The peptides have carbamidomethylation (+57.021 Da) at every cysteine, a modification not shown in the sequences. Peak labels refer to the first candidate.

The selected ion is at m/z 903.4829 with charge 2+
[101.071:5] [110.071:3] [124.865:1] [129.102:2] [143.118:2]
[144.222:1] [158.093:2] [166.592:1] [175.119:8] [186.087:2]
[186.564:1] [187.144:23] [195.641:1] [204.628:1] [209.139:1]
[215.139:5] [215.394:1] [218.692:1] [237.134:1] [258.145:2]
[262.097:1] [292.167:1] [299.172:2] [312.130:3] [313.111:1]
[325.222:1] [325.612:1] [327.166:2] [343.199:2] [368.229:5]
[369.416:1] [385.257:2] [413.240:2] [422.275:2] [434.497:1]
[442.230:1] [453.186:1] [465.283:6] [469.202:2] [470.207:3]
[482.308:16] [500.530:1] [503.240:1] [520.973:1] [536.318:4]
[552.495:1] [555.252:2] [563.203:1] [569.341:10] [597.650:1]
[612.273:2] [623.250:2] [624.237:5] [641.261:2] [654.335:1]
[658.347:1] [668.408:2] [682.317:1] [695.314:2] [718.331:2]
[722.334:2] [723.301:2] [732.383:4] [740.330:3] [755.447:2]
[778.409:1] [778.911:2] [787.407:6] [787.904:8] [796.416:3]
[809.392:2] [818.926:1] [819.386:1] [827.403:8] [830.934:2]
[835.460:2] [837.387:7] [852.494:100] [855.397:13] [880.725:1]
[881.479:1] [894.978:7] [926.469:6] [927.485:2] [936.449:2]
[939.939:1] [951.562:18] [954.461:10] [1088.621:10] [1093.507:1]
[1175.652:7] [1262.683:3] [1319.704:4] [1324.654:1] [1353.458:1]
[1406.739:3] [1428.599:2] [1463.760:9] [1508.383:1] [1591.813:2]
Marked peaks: 101.071 imm Q | 110.071 imm H | 158.093 y1-NH3 | 175.119 y1 | 186.087 int(QG) | 187.144 a2 | 209.139 int(HV-CO) | 215.139 b2 | 237.134 int(HV) | 299.172 int(IQG) | 312.130 int(SSH) | 343.199 b3 | 368.229 y3-NH3 | 385.257 y3 | 465.283 y4-NH3 | 482.308 y4 | 569.341 y5 | 668.408 y6 | 718.331 b8 | 732.383 y15^2 | 755.447 y7 | 787.407 y16-H2O^2 | 787.904 y16-NH3^2 | 796.416 y16^2 | 827.403 a9 | 835.460 y8-NH3 | 837.387 b9-H2O | 852.494 y8 | 855.397 b9 | 926.469 a10 | 936.449 b10-H2O | 951.562 y9 | 954.461 b10 | 1088.621 y10 | 1175.652 y11 | 1262.683 y12 | 1319.704 y13 | 1324.654 b14 | 1406.739 y14 | 1463.760 y15 | 1591.813 y16
Proposed peptide: TIQGSGSSHVPSVSPPIR (high)
PTMs: none | Formula: C77H128N24O26 | Calculated monoisotopic mass: 1804.9432 Da | Precursor mass error: +4.5 ppm | Precursor neutral mass: 1804.951 Da | Order taken from the database: T1-I2, P16-I17

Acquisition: In terms of species, the sample is from Homo sapiens. Recorded for this sample: clinical group: histologically normal; time: adult; material: heart; extract: basic reversed-phase peptide fractionation; method: basic reversed-phase fractionation, LTQ Orbitrap Velos; fraction: 08. Fragmented by HCD.